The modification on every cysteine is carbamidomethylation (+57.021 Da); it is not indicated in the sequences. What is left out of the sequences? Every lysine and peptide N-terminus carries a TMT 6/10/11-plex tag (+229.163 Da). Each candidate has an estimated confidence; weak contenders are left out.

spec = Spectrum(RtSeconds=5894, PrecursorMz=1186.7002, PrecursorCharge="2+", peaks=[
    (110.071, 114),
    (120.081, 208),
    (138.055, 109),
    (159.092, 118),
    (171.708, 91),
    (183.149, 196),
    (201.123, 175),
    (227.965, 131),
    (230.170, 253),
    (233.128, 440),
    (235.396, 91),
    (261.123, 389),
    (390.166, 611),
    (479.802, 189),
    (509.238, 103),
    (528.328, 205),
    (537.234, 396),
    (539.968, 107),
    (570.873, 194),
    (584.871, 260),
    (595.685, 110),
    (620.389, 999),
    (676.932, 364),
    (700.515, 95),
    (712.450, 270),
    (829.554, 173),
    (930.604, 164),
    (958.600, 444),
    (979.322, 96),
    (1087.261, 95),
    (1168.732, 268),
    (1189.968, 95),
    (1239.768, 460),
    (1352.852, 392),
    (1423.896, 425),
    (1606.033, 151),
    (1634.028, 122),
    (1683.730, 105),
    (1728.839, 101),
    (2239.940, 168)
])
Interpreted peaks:
m/z 700.515: b2 +KL
m/z 829.554: b3 +E
m/z 958.600: b4 +E
m/z 1168.732: b6 +PI
m/z 1239.768: b7 +A
m/z 1352.852: b8 +L
m/z 676.932: b8++
m/z 1423.896: b9 +A
m/z 712.450: b9++
m/z 1634.028: b11 +PI
m/z 930.604: a4
m/z 1606.033: a11
m/z 390.166: internal-PYE
m/z 537.234: internal-PYEF
m/z 120.081: imm F
m/z 230.170: whole tag
Proposed peptides:
  KLEEPIALAPIPYEFIA, 99%
Modified residues: only the fixed ones
Mass error: +2.1 ppm
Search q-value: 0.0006
Source protein: Large ribosomal subunit protein eL21 (RpL21, Q9V9M7)
Residues: 143-159
Order not shown by the fragments: K1-L2, P5-I6, P10-I11, P12-A17

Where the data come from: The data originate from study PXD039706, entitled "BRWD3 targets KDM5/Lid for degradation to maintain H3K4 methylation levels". The sample comes from Drosophila melanogaster. The sample: material: embryos; time: 18-24 h after egg laying; extract: anti-HA immunoprecipitation; mixed conditions: BRWD3-HA IP and Oregon-R control IP, 3 replicates each. The protease here was trypsin. Spectra were recorded on Orbitrap Fusion using HCD fragmentation.